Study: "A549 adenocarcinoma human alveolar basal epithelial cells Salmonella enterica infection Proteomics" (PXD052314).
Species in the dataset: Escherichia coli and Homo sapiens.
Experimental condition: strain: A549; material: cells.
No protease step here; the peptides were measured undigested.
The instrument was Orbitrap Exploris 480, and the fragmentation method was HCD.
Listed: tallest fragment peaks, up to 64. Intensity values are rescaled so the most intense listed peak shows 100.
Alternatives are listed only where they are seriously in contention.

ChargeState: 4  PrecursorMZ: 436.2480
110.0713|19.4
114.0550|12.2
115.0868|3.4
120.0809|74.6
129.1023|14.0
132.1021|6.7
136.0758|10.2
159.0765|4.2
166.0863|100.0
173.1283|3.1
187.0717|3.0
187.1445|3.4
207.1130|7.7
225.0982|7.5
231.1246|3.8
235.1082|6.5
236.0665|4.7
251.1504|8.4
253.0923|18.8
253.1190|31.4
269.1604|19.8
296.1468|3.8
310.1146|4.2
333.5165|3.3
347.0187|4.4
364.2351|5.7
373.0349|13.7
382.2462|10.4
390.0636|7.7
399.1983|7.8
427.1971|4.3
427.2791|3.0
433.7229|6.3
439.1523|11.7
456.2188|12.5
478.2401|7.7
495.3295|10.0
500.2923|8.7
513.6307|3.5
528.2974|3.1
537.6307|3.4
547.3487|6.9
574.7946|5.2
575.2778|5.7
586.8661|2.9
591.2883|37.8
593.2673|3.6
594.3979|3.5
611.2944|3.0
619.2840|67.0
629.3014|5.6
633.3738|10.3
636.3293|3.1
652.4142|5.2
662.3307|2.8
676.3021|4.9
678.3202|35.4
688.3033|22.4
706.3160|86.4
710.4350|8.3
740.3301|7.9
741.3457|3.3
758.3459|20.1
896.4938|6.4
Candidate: DHGEPIGRGTKVILHL, probability 99%
Modified residues: none | Explained intensity: 33% | Bonds covered: 10 of 15
Fragment assignments: imm(H) = 110.0713; y_1 = 132.1021; a_2 = 225.0982; y_2-H2O = 251.1504; b_2 = 253.0923; y_2 = 269.1604; b_3 = 310.1146; y_3-H2O = 364.2351; y_3 = 382.2462; y_4 = 495.3295; b_15^3 = 537.6307; y_10^2 = 547.3487; b_11^2 = 574.7946; y_5 = 594.3979; y_12^2 = 652.4142; a_7 = 678.3202; b_7-H2O = 688.3033; b_7 = 706.3160